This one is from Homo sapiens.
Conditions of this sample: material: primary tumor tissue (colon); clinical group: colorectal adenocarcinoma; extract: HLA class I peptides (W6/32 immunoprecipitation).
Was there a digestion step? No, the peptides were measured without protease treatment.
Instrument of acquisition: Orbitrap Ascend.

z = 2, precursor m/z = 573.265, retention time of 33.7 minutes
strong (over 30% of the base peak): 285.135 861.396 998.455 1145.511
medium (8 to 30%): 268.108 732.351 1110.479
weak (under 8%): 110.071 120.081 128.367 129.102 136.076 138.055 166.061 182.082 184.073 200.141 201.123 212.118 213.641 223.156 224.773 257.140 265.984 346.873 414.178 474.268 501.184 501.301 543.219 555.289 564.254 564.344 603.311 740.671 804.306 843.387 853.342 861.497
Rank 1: FHEEEREGL
Assignment confidence: almost certain
Runners-up: none close
PTMs: none
Monoisotopic mass: 1144.5149 Da
Explained intensity: 55%
Neutral mass: 1144.515 Da
Residues the ladder does not order: R6-L9
Explained peaks: 474.268 -> y4; 603.311 -> y5; 732.351 -> y6; 861.396 -> y7; 998.455 -> y8; 285.135 -> b2; 414.178 -> b3; 543.219 -> b4; 843.387 -> y7-H2O; 257.140 -> a2; 110.071 -> immonium H; 120.081 -> immonium F